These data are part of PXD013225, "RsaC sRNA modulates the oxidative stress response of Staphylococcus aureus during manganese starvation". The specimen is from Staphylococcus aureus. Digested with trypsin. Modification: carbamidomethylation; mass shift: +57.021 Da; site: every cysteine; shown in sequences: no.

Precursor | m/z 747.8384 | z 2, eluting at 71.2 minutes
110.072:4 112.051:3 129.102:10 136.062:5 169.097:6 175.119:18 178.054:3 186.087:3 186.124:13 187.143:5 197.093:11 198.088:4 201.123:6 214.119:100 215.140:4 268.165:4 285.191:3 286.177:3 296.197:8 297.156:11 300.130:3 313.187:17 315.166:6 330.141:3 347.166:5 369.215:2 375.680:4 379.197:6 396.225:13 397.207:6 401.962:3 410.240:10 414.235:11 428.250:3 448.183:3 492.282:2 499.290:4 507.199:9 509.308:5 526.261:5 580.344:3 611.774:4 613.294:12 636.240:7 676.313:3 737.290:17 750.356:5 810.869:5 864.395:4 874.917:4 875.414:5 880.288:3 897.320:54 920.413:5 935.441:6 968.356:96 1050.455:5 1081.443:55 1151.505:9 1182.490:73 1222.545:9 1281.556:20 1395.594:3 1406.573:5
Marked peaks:
- y1, 175.119
- y3, 347.166
- y4, 507.199
- y5, 636.240
- y6, 737.290
- y7, 897.320
- y8, 968.356
- y9, 1081.443
- y10, 1182.490
- y11, 1281.556
- y12, 1395.594
- b2, 214.119
- b3, 313.187
- b4, 414.235
- y3-NH3, 330.141
- y7-NH3, 880.288
- b2-NH3, 197.093
- b4-H2O, 396.225
- b4-NH3, 397.207
- b5-H2O, 509.308
- b6-H2O, 580.344
- a2, 186.124
- a3, 285.191
- internal-TL-CO, 187.143
- internal-VT, 201.123
- internal-TL, 215.140
- internal-TLA-H2O, 268.165
- internal-TLA, 286.177
- internal-NVT-H2O, 297.156
- internal-NVT, 315.166
- internal-NVTL, 428.250
Assignment: VNVTLACTECGDR (confident, 99%)
Mods: only the fixed ones; Chemical formula: C58H99N19O23S2; Calculated mass: 1493.6603 Da; Bonds covered: 11 of 12; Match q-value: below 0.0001
Apparently also in the isolation window: GSANYKANNVATDANHSYTSR, charge 3, m/z 747.68; its peaks: y4 526.261, y5 613.294, y6 750.356, y7 864.395, y9 1050.455, y10 1151.505, y11 1222.545